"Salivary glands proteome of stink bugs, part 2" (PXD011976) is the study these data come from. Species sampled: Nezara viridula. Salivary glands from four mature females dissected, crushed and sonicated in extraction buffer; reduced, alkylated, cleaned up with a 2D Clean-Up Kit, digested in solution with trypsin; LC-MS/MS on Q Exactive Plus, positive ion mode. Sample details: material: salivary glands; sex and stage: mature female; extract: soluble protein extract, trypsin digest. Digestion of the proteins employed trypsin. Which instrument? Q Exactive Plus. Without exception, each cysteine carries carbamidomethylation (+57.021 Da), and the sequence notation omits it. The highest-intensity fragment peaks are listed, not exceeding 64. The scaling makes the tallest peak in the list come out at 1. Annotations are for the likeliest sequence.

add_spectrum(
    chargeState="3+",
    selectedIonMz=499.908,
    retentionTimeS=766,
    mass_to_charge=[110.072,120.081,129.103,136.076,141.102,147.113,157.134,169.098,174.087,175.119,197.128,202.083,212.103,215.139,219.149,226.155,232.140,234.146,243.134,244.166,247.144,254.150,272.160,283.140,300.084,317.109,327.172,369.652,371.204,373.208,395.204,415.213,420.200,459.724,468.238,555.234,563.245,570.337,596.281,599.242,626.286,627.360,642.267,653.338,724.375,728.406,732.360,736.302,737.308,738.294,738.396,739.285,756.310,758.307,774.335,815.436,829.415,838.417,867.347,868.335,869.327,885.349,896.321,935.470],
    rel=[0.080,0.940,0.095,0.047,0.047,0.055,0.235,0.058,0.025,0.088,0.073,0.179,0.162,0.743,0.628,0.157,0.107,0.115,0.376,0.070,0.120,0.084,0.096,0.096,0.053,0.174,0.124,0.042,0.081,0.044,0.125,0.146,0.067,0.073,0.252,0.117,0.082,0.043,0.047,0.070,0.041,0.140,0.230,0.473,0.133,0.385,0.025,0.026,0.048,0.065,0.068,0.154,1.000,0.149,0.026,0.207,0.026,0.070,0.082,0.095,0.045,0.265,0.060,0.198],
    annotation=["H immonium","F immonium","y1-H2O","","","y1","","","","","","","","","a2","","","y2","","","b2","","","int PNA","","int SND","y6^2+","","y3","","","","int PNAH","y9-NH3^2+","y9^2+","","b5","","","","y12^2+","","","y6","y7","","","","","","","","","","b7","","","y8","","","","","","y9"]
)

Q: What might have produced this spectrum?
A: FVSNDPNAPNAHSK (0.99)
Likely co-fragmented peptide: LENSCYGR, 2+, precursor 499.72. Ions: y1 175.119, y2 232.140, b2 243.134, y3 395.204, y4 555.234, y5 642.267, y6 756.310, y7 885.349